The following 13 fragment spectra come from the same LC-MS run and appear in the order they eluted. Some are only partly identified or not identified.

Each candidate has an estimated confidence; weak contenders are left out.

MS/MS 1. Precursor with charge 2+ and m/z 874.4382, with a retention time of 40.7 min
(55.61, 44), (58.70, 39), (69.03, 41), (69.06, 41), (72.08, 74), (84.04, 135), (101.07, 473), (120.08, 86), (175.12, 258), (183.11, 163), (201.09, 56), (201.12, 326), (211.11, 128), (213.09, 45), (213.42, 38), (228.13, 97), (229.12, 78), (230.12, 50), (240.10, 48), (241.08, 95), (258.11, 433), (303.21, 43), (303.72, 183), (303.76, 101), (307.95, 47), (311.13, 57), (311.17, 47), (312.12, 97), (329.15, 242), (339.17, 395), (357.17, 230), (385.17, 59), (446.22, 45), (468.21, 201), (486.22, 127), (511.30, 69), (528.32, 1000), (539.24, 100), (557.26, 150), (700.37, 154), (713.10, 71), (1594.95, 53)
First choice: EVQEAFETLGDPQKR selected as M+1
Assignment confidence: 99%
Fragment assignments:
mz,ion
175.12,y1
303.21,y2
528.32,y4
700.37,y6
229.12,b2
357.17,b3
486.22,b4
557.26,b5
511.30,y4-NH3
211.11,b2-H2O
339.17,b3-H2O
539.24,b5-H2O
201.12,a2
201.09,internal EA
213.09,internal DP
228.13,internal VQ
230.12,internal QE-CO
240.10,internal QE-H2O
258.11,internal QE
311.13,internal QEA-H2O
329.15,internal QEA
72.08,immonium V
84.04,immonium E-H2O
101.07,immonium Q
120.08,immonium F

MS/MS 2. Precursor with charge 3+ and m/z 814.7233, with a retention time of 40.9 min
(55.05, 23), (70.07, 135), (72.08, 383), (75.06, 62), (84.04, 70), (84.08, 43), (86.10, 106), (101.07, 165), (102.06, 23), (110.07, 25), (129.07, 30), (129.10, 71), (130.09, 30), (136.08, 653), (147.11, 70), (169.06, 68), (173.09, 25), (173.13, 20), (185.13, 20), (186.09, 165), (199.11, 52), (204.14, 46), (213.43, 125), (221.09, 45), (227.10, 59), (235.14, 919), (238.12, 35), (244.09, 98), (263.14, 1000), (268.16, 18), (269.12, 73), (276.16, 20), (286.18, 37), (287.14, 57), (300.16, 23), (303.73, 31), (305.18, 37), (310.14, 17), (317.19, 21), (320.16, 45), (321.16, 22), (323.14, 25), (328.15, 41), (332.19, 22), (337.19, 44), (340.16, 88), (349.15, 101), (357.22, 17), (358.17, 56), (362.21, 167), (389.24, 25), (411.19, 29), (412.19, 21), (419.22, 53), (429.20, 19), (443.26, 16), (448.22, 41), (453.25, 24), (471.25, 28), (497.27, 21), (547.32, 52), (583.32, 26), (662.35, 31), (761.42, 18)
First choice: VYVYGQPETTSYEYVDKNTGK selected as M+1
Assignment confidence: 90%
Fragment assignments:
mz,ion
147.11,y1
204.14,y2
305.18,y3
419.22,y4
547.32,y5
662.35,y6
761.42,y7
263.14,b2
362.21,b3
129.10,y1-H2O
130.09,y1-NH3
235.14,a2
186.09,internal GQ
199.11,internal PE-CO
221.09,internal YG
227.10,internal PE
310.14,internal PET-H2O
320.16,internal VYG
328.15,internal PET
349.15,internal YGQ
358.17,internal DKN
448.22,internal VYGQ
70.07,immonium P
72.08,immonium V
84.04,immonium E-H2O
84.08,immonium K-NH3
101.07,immonium Q
102.06,immonium E
136.08,immonium Y

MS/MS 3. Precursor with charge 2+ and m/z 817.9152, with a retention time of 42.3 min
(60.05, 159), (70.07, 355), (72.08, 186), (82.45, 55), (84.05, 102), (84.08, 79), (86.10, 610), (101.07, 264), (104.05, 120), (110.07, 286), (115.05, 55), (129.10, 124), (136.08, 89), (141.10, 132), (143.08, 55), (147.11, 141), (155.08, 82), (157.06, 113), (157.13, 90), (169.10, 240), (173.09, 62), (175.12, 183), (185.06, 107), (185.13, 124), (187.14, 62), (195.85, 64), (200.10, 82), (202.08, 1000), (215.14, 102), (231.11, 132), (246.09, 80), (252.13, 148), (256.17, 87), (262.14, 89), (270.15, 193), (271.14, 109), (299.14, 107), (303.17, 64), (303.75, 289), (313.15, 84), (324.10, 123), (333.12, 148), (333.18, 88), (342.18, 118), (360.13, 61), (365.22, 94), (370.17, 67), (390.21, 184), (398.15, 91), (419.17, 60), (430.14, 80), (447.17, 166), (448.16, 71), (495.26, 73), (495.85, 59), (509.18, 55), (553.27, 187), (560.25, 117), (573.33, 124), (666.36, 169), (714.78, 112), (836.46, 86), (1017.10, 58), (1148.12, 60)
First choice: SNMNLTHGLIYSQR selected as M+1
Assignment confidence: 99%
Fragment assignments:
mz,ion
175.12,y1
303.17,y2
390.21,y3
553.27,y4
666.36,y5
836.46,y7
202.08,b2
333.12,b3
447.17,b4
560.25,b5
185.06,b2-NH3
430.14,b4-NH3
60.05,a1
419.17,a4
187.14,internal LT-CO
215.14,internal LT
246.09,internal NM
84.05,immonium Q-NH3
86.10,immonium L/I
101.07,immonium Q
104.05,immonium M
110.07,immonium H
136.08,immonium Y

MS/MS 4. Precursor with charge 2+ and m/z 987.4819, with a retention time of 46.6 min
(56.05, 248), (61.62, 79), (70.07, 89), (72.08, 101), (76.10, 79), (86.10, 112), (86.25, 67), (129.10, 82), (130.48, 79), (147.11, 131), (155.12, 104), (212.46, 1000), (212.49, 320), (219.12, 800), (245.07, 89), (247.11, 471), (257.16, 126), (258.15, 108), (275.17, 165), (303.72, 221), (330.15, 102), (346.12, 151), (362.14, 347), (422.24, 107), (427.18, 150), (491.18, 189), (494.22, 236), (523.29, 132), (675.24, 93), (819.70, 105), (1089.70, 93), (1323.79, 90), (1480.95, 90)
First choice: M[+15.9949]VDETSLVGVSTSQTFQK selected as M+1
Assignment confidence: 90%
Fragment assignments:
mz,ion
147.11,y1
275.17,y2
422.24,y3
523.29,y4
247.11,b2
362.14,b3
491.18,b4
129.10,y1-H2O
257.16,y2-H2O
258.15,y2-NH3
427.18,b4-CH4SO
219.12,a2
346.12,internal DET
72.08,immonium V
86.10,immonium L/I

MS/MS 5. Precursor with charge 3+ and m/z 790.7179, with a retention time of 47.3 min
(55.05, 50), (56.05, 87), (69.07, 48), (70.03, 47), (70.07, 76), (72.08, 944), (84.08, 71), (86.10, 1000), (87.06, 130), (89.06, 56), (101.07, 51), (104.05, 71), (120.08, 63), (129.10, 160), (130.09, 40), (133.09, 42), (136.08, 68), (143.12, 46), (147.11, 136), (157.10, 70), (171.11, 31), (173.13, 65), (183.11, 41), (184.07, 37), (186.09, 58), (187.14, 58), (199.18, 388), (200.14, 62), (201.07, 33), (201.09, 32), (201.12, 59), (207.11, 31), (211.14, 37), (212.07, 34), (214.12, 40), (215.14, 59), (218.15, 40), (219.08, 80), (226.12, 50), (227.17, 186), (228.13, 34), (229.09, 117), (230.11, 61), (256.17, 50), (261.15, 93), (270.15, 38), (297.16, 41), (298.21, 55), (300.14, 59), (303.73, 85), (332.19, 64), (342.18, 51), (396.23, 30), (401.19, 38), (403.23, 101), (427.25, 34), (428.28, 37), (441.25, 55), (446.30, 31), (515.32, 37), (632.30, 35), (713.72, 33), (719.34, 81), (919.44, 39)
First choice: VGVGQYTSM[+15.9949]AVNNISLSNDAANK selected as M+1
Assignment confidence: 85%
Close rivals: none of these, 15%
Fragment assignments:
mz,ion
147.11,y1
261.15,y2
332.19,y3
403.23,y4
632.30,y6
719.34,y7
919.44,y9
157.10,b2
256.17,b3
441.25,b5
130.09,y1-NH3
129.10,a2
143.12,internal AV-CO
171.11,internal AV
173.13,internal IS-CO
183.11,internal IS-H2O
186.09,internal GQ
200.14,internal NI-CO
201.12,internal IS
214.12,internal VN
219.08,internal M[+15.9949]A
228.13,internal NI
229.09,internal NN
342.18,internal NNI
72.08,immonium V
84.08,immonium K-NH3
86.10,immonium L/I
87.06,immonium N
101.07,immonium Q
104.05,immonium M
136.08,immonium Y

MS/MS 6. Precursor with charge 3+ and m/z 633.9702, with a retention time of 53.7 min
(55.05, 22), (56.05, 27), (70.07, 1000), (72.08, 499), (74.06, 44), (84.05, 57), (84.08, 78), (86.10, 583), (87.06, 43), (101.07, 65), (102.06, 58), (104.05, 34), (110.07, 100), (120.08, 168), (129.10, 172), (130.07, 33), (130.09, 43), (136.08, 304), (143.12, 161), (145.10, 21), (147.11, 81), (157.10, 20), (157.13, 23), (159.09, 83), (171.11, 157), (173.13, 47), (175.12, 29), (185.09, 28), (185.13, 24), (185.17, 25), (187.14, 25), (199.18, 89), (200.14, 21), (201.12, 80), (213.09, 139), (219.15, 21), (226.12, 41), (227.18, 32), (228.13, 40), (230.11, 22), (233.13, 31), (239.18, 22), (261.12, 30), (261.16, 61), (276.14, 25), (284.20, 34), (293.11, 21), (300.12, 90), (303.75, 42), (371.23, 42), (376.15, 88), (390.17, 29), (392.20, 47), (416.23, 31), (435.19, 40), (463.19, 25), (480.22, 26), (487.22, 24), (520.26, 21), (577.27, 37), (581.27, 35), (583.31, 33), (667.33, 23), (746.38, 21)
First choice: VAISPDYPPYEFQMNK selected as M+1
Assignment confidence: 99%
Fragment assignments:
mz,ion
147.11,y1
74.06,y1++
261.16,y2
392.20,y3
520.26,y4
667.33,y5
480.22,y7++
577.27,y9++
171.11,b2
284.20,b3
371.23,b4
583.31,b6
746.38,b7
129.10,y1-H2O
130.09,y1-NH3
390.17,y6-NH3++
143.12,a2
157.10,internal SP-CO
157.13,internal AI-CO
173.13,internal IS-CO
185.09,internal SP
185.13,internal AI
201.12,internal IS
213.09,internal PD
233.13,internal YP-CO
261.12,internal YP
276.14,internal FQ
293.11,internal YE
300.12,internal SPD
376.15,internal PDY
463.19,internal SPDY
487.22,internal PPYE
70.07,immonium P
72.08,immonium V
84.05,immonium E-H2O
84.08,immonium K-NH3
86.10,immonium L/I
87.06,immonium N
101.07,immonium Q
102.06,immonium E
104.05,immonium M
120.08,immonium F
136.08,immonium Y

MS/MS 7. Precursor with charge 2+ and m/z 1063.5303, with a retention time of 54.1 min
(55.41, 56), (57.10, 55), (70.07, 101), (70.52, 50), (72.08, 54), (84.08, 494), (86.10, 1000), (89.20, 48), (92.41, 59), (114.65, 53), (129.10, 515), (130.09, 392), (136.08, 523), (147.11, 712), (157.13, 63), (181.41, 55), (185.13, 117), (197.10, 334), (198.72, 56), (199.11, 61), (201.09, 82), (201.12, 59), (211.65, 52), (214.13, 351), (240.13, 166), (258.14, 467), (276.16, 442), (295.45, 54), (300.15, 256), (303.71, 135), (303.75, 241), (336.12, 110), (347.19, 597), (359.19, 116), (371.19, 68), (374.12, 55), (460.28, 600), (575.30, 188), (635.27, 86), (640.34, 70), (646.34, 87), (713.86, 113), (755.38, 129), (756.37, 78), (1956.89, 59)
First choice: GRPTEVDYIN[+0.9840]GYLADLAEK selected as M+1
Assignment confidence: 85%
Close rivals: none of these, 15%
Fragment assignments:
mz,ion
147.11,y1
276.16,y2
347.19,y3
460.28,y4
575.30,y5
646.34,y6
214.13,b2
640.34,b6
129.10,y1-H2O
130.09,y1-NH3
258.14,y2-H2O
197.10,b2-NH3
157.13,internal LA-CO
185.13,internal LA
199.11,internal PT
201.09,internal AE
300.15,internal LAD
336.12,internal N[+0.9840]GY
371.19,internal ADLA
70.07,immonium P
72.08,immonium V
84.08,immonium K-NH3
86.10,immonium L/I
136.08,immonium Y

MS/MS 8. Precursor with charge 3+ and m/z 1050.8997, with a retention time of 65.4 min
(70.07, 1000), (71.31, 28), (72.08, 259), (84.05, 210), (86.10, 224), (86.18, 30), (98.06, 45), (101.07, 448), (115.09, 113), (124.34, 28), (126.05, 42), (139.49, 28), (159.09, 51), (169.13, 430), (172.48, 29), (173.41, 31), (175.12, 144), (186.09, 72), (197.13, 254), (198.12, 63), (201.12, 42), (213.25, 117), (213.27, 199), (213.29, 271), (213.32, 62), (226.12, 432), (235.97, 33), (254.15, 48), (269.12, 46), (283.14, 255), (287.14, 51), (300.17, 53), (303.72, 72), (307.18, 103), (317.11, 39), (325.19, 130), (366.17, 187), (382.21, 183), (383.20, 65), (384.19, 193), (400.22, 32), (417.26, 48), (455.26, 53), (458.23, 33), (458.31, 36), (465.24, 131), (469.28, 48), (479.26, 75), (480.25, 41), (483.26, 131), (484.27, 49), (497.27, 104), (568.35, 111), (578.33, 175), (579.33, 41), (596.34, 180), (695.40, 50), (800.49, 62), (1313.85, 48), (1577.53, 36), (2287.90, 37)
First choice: VPQGTIVTDADTGEVLGDLVRPDQTLLVAR selected as M+2
Assignment confidence: 90%
Fragment assignments:
mz,ion
175.12,y1
458.31,y4
800.49,y7
197.13,b2
325.19,b3
382.21,b4
483.26,b5
596.34,b6
695.40,b7
307.18,b3-H2O
465.24,b5-H2O
578.33,b6-H2O
579.33,b6-NH3
169.13,a2
455.26,a5
568.35,a6
186.09,internal QG
198.12,internal PQ-CO
201.12,internal VT
226.12,internal PQ
269.12,internal QGT-H2O
283.14,internal PQG
287.14,internal QGT
384.19,internal PQGT
400.22,internal QGTI
497.27,internal PQGTI
70.07,immonium P
72.08,immonium V
84.05,immonium E-H2O
86.10,immonium L/I
101.07,immonium Q

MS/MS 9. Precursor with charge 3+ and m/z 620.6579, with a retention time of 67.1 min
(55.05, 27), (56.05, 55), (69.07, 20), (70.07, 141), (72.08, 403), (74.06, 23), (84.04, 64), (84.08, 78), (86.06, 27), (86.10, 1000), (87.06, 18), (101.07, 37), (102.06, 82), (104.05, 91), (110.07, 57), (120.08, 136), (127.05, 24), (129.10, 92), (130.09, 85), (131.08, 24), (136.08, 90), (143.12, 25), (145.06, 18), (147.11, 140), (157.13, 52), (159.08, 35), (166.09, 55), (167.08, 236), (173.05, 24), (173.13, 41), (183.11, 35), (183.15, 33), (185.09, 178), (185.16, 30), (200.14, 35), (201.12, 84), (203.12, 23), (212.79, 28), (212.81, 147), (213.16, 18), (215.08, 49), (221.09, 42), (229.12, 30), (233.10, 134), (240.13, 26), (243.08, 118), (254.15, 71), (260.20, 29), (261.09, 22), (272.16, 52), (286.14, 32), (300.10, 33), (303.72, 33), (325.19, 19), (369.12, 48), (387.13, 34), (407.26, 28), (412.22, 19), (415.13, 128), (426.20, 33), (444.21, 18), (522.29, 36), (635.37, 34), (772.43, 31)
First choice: EMGDLSAISALHLDFIK
Assignment confidence: 90%
Fragment assignments:
mz,ion
147.11,y1
74.06,y1++
260.20,y2
407.26,y3
522.29,y4
635.37,y5
772.43,y6
261.09,b2
129.10,y1-H2O
130.09,y1-NH3
243.08,b2-H2O
300.10,b3-H2O
415.13,b4-H2O
102.06,a1
233.10,a2
131.08,internal SA-CO
145.06,internal GD-CO
159.08,internal SA
173.05,internal GD
173.13,internal LS-CO
183.11,internal LS-H2O
201.12,internal LS
229.12,internal DL
254.15,internal LSA-H2O
272.16,internal LSA
286.14,internal GDL
84.04,immonium E-H2O
84.08,immonium K-NH3
86.10,immonium L/I
104.05,immonium M
110.07,immonium H
120.08,immonium F

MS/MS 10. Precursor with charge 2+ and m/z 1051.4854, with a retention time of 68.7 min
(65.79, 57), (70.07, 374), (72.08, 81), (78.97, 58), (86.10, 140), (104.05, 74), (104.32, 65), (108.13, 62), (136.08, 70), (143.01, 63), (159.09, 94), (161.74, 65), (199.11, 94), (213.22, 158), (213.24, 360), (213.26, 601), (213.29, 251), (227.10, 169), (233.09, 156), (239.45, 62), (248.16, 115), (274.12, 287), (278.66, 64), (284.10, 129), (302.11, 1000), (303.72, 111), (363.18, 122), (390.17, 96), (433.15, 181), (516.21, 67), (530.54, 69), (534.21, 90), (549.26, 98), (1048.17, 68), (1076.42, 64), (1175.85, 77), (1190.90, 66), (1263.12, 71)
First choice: DWMTPEYASISGTIWDTK selected as M+1
Assignment confidence: 85%
Close rivals: none of these, 15%
Fragment assignments:
mz,ion
248.16,y2
363.18,y3
549.26,y4
302.11,b2
433.15,b3
534.21,b4
284.10,b2-H2O
274.12,a2
199.11,internal TP
227.10,internal PE
233.09,internal MT
390.17,internal PEY
70.07,immonium P
86.10,immonium L/I
104.05,immonium M
136.08,immonium Y
159.09,immonium W

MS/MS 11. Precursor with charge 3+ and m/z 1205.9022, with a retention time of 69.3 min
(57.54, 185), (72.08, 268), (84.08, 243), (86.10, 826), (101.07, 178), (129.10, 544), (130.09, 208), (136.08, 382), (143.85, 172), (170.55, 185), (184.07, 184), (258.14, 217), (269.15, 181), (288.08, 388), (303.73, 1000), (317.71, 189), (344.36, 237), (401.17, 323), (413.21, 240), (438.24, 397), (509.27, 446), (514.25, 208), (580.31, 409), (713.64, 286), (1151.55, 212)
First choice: DGDLIKPGYDDLVDSYNQALADNQDWLAAYQK selected as M+1
Assignment confidence: 50%
Close rivals: none of these, 50%
Fragment assignments:
mz,ion
438.24,y3
509.27,y4
580.31,y5
288.08,b3
401.17,b4
514.25,b5
129.10,y1-H2O
130.09,y1-NH3
258.14,y2-NH3
72.08,immonium V
84.08,immonium K-NH3
86.10,immonium L/I
101.07,immonium Q
136.08,immonium Y

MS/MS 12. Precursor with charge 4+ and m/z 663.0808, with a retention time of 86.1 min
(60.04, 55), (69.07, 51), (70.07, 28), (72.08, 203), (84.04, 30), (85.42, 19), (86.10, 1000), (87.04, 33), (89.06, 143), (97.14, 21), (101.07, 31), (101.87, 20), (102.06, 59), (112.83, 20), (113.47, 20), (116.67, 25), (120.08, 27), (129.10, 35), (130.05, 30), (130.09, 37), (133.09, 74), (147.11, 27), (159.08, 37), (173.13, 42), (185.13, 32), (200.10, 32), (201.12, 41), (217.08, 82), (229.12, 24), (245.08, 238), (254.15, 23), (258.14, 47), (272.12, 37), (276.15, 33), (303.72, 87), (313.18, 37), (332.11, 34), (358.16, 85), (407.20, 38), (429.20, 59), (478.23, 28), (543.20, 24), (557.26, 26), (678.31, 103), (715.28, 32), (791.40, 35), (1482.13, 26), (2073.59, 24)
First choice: DEIAQIASISAASDEVGSLIAEAMEK selected as M+1
Assignment confidence: 90%
Fragment assignments:
mz,ion
147.11,y1
276.15,y2
407.20,y3
478.23,y4
678.31,y6
791.40,y7
245.08,b2
358.16,b3
429.20,b4
557.26,b5
129.10,y1-H2O
130.09,y1-NH3
258.14,y2-H2O
217.08,a2
159.08,internal AS
173.13,internal SI-CO
185.13,internal IA
200.10,internal AQ
201.12,internal SI
229.12,internal EV
272.12,internal AEA
313.18,internal IAQ
332.11,internal SDE
60.04,immonium S
72.08,immonium V
84.04,immonium E-H2O
86.10,immonium L/I
101.07,immonium Q
102.06,immonium E

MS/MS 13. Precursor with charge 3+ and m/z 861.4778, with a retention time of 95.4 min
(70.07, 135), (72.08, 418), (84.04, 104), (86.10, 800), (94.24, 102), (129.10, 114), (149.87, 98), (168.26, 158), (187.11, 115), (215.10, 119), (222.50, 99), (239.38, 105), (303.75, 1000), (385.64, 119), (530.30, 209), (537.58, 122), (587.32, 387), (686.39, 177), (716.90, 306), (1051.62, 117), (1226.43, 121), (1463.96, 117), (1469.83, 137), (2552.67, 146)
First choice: DVEASLTEGLNSVAGILLIVGGGGALR selected as M+1
Assignment confidence: 55%
Close rivals: none of these, 45%
Fragment assignments:
mz,ion
530.30,y6
587.32,y7
686.39,y8
215.10,b2
187.11,a2
72.08,immonium V
84.04,immonium E-H2O
86.10,immonium L/I

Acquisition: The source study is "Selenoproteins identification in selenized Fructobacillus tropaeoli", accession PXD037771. The sample derives from Fructobacillus tropaeoli. The study examines how the lactic acid bacterium Fructobacillus tropaeoli CRL 2034 makes selenoproteins. Cells were grown with 0 or 5 ppm selenium, and their cell-free extracts were separated by size-exclusion chromatography with selenium detection by ICP-MS. The main selenium peak was then digested and analysed by shotgun proteomics. Experimental condition: strain: CRL 2034; material: cell-free extract; medium: MRSf; time: 24 h growth; extract: size-exclusion chromatography selenium peak fraction, trypsin digest. The digest was prepared with trypsin. The spectra come from Q Exactive HF, and fragmentation was by HCD.